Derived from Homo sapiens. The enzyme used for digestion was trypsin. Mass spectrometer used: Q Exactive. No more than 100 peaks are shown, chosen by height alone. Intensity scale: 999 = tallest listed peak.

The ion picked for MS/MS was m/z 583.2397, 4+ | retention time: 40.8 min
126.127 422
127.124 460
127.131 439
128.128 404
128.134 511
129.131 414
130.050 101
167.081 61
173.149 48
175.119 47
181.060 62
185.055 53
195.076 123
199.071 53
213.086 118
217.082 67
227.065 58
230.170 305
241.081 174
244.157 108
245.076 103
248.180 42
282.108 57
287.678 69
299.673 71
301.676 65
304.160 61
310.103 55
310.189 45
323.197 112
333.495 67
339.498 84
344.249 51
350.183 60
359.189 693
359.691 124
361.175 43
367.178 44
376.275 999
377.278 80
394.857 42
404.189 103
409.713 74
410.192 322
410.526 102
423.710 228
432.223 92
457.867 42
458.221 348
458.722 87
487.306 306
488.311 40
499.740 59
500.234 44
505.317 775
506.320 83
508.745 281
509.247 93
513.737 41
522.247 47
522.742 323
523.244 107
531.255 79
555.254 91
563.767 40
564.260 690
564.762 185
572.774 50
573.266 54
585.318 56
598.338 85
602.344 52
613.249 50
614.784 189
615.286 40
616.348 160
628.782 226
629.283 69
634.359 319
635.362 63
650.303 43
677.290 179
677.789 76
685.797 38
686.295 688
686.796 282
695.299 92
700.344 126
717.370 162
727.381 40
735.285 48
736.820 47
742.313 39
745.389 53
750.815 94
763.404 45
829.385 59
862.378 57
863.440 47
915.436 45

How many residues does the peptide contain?
14 amino acid residues.

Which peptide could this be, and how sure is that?
  (tmt)-RSEDES(ph)ET(ph)EDEEEK(tmt) (high, 99%)

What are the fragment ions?
mz,ion
376.275,y1
505.317,y2
359.189,b4(2+)
128.134,reporter ion
127.124,reporter ion
127.131,reporter ion
126.127,reporter ion
129.131,reporter ion
128.128,reporter ion
458.221,b6-H3PO4(2+)
522.742,b7-H3PO4(2+)
634.359,y3
487.306,y2-H2O
230.170,intact tag
423.710,b5(2+)
717.370,b4
616.348,y3-H2O
700.344,b4-NH3
359.691,b4(2+) isotope
244.157,y2-H2O(2+)
523.244,b7-H3PO4(2+) isotope
245.076,int ED
458.722,b6-H3PO4(2+) isotope
506.320,y2 isotope
377.278,y1 isotope
217.082,int SE
301.676,b3(2+)
635.362,y3 isotope
350.183,b4-H2O(2+)
829.385,b5-NH3
227.065,int ED-H2O
585.318,b3-NH3
745.389,y4-H2O
199.071,int SE-H2O
602.344,b3
613.249,b8-H3PO4(2+)
735.285,b10-H3PO4(2+)
763.404,y4
915.436,b6-H3PO4
488.311,y2-H2O isotope